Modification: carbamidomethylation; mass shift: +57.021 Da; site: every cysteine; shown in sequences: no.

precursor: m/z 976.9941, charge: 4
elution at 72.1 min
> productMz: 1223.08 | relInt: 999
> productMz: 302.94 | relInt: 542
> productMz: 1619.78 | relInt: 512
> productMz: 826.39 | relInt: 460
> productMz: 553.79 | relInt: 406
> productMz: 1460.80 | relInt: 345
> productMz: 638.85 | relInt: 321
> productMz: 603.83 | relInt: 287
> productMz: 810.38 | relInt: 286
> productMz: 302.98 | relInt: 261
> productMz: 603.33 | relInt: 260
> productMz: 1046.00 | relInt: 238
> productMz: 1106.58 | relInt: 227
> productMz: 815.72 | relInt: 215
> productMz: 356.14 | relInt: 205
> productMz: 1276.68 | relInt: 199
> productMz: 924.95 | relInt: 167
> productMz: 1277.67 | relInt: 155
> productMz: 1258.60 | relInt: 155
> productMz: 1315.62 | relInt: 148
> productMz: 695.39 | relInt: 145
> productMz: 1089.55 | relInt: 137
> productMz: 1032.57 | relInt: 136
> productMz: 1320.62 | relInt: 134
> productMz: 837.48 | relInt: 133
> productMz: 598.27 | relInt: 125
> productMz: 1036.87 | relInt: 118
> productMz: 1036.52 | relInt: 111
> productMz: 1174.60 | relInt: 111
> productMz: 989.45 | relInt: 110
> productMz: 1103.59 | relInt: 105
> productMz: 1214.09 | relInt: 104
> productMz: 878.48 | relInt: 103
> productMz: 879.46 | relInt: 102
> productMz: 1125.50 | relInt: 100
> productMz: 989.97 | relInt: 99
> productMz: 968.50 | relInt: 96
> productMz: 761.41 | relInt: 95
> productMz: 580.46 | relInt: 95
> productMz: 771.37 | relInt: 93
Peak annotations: 1320.62: y10, 1619.78: y13 +PMA, 810.38: y13 2+, 1223.08: y20 2+, 815.72: y20 3+, 1258.60: y21 2+ +A, 878.48: b9, 1106.58: b11 +VE, 553.79: b11 2+, 603.33: b12 2+ +V, 1276.68: b13 +A, 638.85: b13 2+, 695.39: b14 2+ +L, 1460.80: b15 +A, 1036.52: y17-H2O 2+, 1214.09: y20-H2O 2+, 1089.55: b11-NH3, 356.14: int(PEE), 598.27: int(PEELE), 603.83: b12 2+ isotope
Suggested sequence: KGPAPELQGVEVALAPEELELDPMAMTQKYEEHVR (0.60)

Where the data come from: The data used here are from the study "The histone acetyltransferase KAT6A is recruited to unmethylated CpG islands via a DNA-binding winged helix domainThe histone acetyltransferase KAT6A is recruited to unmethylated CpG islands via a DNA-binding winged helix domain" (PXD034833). The sample was prepared from Homo sapiens. Conditions of this sample: strain: HEK293; material: cells; extract: FLAG immunoprecipitation. The protease used was trypsin. The mass spectrometer used was Q Exactive HF, with HCD as the fragmentation method.